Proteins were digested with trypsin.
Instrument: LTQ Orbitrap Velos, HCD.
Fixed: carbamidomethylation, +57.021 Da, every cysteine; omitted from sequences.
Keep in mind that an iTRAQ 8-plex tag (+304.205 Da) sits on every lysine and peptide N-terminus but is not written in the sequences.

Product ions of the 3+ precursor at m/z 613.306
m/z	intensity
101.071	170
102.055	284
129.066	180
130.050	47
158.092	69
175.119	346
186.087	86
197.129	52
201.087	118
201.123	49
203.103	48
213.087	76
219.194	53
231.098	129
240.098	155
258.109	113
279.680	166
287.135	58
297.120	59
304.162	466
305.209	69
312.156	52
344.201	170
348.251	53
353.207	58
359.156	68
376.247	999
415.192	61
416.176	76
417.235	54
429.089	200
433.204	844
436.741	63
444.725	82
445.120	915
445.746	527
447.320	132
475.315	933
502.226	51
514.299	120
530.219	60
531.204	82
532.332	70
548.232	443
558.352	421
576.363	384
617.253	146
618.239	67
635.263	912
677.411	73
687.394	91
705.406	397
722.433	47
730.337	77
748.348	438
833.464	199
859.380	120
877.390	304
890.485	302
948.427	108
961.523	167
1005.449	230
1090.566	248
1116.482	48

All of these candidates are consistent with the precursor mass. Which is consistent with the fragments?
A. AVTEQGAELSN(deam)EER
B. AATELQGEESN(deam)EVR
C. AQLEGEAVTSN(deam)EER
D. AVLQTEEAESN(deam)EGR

Choice A (AVTEQGAELSN(deam)EER).

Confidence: 99%
Explained peaks: 175.119: y1, 304.162: y2, 433.204: y3, 548.232: y4, 635.263: y5, 748.348: y6, 877.390: y7, 948.427: y8, 1005.449: y9, 376.247: b1, 475.315: b2, 576.363: b3, 705.406: b4, 833.464: b5, 890.485: b6, 961.523: b7, 1090.566: b8, 158.092: y1-NH3, 287.135: y2-NH3, 415.192: y3-H2O, 416.176: y3-NH3, 530.219: y4-H2O, 531.204: y4-NH3, 617.253: y5-H2O, 618.239: y5-NH3, 730.337: y6-H2O, 859.380: y7-H2O, 1116.482: y10-NH3, 558.352: b3-H2O, 687.394: b4-H2O, 348.251: a1, 447.320: a2, 677.411: a4, 129.066: internal GA, 186.087: internal QG, 201.087: internal AE, 201.123: internal VT, 203.103: internal TE-CO, 213.087: internal TE-H2O, 231.098: internal TE, 240.098: internal EQ-H2O, 258.109: internal EQ, 359.156: internal TEQ, 101.071: Imm-Q, 102.055: Imm-E, 305.209: whole tag